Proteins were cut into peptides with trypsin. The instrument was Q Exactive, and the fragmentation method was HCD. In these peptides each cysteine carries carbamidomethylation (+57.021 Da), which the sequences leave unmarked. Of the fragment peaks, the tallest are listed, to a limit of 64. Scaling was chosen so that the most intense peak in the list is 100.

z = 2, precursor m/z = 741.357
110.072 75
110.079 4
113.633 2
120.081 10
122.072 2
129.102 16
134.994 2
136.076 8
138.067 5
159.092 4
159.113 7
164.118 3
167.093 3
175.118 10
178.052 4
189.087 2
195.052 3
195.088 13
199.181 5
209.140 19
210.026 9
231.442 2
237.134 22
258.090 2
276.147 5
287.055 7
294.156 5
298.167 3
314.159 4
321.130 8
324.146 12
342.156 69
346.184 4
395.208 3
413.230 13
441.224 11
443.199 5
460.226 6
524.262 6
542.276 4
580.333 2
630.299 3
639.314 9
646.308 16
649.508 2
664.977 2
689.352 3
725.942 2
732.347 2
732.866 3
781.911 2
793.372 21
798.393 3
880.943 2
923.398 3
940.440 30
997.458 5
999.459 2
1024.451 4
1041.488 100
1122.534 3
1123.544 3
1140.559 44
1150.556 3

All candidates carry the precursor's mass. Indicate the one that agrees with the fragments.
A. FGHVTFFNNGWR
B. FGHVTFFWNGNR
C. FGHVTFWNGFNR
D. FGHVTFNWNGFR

B, sequence FGHVTFFWNGNR. Ion matches (b and y): 11 for A, 13 for B, 10 for C and 10 for D.

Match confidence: firm
Fragment annotation:
* 175.118 = y1
* 346.184 = y3
* 460.226 = y4
* 646.308 = y5
* 793.372 = y6
* 940.440 = y7
* 1041.488 = y8
* 1140.559 = y9
* 639.314 = y10 2+
* 342.156 = b3
* 441.224 = b4
* 542.276 = b5
* 689.352 = b6
* 443.199 = y4-NH3
* 1024.451 = y8-NH3
* 1122.534 = y9-H2O
* 1123.544 = y9-NH3
* 630.299 = y10-H2O 2+
* 324.146 = b3-H2O
* 524.262 = b5-H2O
* 314.159 = a3
* 413.230 = a4
* 732.347 = prec-H2O 2+
* 167.093 = GH-CO internal
* 195.088 = GH internal
* 209.140 = HV-CO internal
* 237.134 = HV internal
* 294.156 = GHV internal
* 110.072 = H immonium
* 120.081 = F immonium
* 159.092 = W immonium